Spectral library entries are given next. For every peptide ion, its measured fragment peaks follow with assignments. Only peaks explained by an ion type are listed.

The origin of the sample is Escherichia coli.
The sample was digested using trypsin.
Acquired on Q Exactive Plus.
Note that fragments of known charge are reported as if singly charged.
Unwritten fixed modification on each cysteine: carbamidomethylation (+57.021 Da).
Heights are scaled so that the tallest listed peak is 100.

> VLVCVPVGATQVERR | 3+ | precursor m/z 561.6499
102.055; 2 "immonium E" / 133.043; 7 "immonium C(cam)" / 169.133; 12 "int(VP-CO)" /
175.118; 6 "y1" / 185.164; 23 "a2" / 197.128; 1 "int(VP)" /
213.159; 21 "b2" / 232.112; 3 "int(VC-CO)" / 260.106; 7 "int(VC)" /
331.219; 2 "y2" / 359.174; 1 "int(VCV)" / 1094.601; 2 "y10-H2O" /
1112.616; 58 "y10" / 1211.682; 22 "y11" / 1371.713; 77 "y12" /
1470.780; 100 "y13" / 1583.870; 7 "y14" / 1682.941; 5 "prec"
How sure: 0.99

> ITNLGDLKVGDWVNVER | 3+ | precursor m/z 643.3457
187.144; 43 "a2" / 215.139; 38 "b2" / 216.097; 9 "int(TN)" /
311.171; 22 "b3-H2O" / 329.180; 18 "b3" / 517.270; 18 "y4" /
601.324; 8 "y10++" / 637.330; 7 "prec-H2O+++" / 657.865; 8 "y11++" /
800.425; 13 "y14++" / 802.424; 14 "y6" / 857.449; 69 "y15++" /
899.460; 8 "y16-NH3++" / 907.980; 87 "y16++" / 974.459; 49 "y8" /
1073.523; 56 "y9" / 1486.757; 100 "y13"
How sure: 0.99

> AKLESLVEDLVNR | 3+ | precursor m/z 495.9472
102.055; 32 "immonium E" / 289.162; 33 "y2" / 388.230; 91 "y3" /
501.310; 81 "y4" / 599.337; 19 "b11++" / 616.341; 100 "y5" /
642.384; 97 "b6" / 727.366; 18 "y6-H2O" / 745.376; 98 "y6"
How sure: 0.99